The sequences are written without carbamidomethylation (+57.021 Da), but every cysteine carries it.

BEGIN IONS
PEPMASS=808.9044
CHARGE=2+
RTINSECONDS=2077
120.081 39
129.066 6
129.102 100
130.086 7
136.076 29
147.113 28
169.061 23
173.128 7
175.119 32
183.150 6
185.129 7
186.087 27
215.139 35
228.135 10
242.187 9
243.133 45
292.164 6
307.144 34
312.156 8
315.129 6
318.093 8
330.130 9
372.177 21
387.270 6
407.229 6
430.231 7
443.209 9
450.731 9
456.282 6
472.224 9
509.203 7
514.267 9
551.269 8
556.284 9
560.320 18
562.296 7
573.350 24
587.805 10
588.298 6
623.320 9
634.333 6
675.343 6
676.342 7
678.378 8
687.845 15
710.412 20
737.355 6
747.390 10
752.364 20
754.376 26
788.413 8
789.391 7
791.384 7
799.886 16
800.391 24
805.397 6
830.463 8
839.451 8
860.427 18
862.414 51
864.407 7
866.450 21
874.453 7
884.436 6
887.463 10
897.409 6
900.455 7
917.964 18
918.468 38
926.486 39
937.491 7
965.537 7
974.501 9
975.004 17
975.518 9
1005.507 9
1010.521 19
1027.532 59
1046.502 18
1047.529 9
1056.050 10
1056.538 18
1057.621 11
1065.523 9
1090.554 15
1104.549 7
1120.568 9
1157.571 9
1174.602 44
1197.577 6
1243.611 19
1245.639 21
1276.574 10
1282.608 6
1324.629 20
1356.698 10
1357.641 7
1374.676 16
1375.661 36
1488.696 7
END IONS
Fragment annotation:
175.119,y1 +R
387.270,y3 +LV
573.350,y4 +W
710.412,y5 +H
839.451,y6 +E
926.486,y7 +S
1027.532,y8 +T
514.267,y8++
1174.602,y9 +F
587.805,y9++
1245.639,y10 +A
623.320,y10++
1374.676,y11 +E
687.845,y11++
752.364,y12++ +E
243.133,b2 +LE
372.177,b3 +E
443.209,b4 +A
1157.571,y9-NH3
1357.641,y11-NH3
215.139,a2
800.391,precursor-NH3++
330.130,internal-EEA
120.081,immonium F
Candidates, best first:
#1 LEEAFTSEHWLVR 99%
Modifications: none | Chemical formula: C74H109N19O22 | Bond coverage: 11 of 12
Likely also present: GQEYINNIHLTHSLEECLVR, 3+, precursor 809.07. Ions: b2 186.087, b3 315.129, y5 676.342, y7 918.468, y8 1005.507, y10 1243.611, y11 1356.698

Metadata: The biological material was derived from Homo sapiens. Experimental condition: run type: fraction series; strain: MHCC97H; material: cells; health: hepatocellular carcinoma; method: Q Exactive, data-dependent LC-MS/MS; fraction: fraction 7. Fragmentation type: HCD.